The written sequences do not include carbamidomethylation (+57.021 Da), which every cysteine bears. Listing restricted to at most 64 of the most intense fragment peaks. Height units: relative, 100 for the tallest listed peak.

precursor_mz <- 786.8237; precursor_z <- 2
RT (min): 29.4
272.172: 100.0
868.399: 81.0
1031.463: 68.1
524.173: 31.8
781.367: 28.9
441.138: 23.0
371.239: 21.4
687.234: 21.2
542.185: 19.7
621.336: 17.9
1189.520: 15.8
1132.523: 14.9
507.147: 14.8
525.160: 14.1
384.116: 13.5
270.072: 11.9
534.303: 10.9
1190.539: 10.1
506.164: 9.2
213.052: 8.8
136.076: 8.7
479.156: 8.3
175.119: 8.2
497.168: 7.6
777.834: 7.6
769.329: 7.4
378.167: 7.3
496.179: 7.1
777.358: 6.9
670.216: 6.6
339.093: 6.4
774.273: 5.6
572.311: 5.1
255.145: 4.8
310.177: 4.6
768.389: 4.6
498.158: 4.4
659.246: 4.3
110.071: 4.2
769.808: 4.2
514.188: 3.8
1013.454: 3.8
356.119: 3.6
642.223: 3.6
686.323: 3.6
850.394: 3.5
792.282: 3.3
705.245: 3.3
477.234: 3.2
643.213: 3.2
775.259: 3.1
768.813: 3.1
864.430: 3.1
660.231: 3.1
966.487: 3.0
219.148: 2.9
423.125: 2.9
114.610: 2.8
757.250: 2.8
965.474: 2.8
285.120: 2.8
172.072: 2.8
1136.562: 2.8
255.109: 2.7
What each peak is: y2 = 272.172; y7 = 868.399; y8 = 1031.463; b6-H2O = 524.173; y6 = 781.367; b5 = 441.138; y3 = 371.239; b7-H2O = 687.234; b6 = 542.185; y5 = 621.336; b6-NH3 = 525.160; b4 = 384.116; b3 = 270.072; y4 = 534.303; b2 = 213.052; Imm-Y = 136.076; y1 = 175.119; b8-H2O = 774.273; y2-NH3 = 255.145; a6 = 514.188; y8-H2O = 1013.454; a4 = 356.119; y7-H2O = 850.394; b8 = 792.282; b7 = 705.245; b8-NH3 = 775.259; b5-H2O = 423.125; internal GN = 172.072
Sequence: DN[Ammonia-loss]GNGTYSCSYVPR 70%

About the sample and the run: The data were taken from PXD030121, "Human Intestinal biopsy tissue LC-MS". Origin (species): Homo sapiens. Sample details: material: colon biopsy tissue; clinical group: severe ulcerative colitis; treatment: none (no infliximab history). Digestion of the proteins employed trypsin. Mass spectrometer: Orbitrap Exploris 480. Fragmentation method: HCD.